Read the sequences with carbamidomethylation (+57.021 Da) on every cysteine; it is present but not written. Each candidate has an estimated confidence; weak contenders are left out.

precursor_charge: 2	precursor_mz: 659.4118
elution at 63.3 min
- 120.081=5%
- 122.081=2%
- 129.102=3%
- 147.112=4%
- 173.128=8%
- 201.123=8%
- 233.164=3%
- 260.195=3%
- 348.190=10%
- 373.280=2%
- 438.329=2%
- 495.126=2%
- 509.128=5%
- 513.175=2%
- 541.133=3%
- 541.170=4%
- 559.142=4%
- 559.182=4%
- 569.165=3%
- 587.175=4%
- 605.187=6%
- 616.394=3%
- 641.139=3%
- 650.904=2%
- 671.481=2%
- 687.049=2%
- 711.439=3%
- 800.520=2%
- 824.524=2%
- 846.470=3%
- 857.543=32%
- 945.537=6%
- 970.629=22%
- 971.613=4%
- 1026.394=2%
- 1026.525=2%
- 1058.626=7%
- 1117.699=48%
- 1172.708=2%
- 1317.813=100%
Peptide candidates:
- SLFIGEKAVLLK | 99%
Modified residues: none
Formula: C63H108N14O16
Calculated mass: 1316.8068 Da
Precursor error: +1.7 ppm
Explained intensity: 79%
Backbone bonds with an ion: 9 of 11
Taxon: Homo sapiens
Order not shown by the fragments: S1-L2, K7-A8
Explained peaks: 120.08 -> immonium F; 129.10 -> y1-H2O; 147.11 -> y1; 173.13 -> a2; 201.12 -> b2; 260.20 -> y2; 348.19 -> b3; 373.28 -> y3; 671.48 -> y6; 800.52 -> y7; 846.47 -> b8; 857.54 -> y8; 945.54 -> b9; 970.63 -> y9; 1058.63 -> b10; 1117.70 -> y10; 1317.81 -> precursor

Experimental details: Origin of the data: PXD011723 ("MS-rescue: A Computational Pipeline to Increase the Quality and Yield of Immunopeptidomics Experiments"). This one is from Homo sapiens. These peptides were analyzed without prior protease digestion. Spectrometer: Orbitrap Fusion Lumos.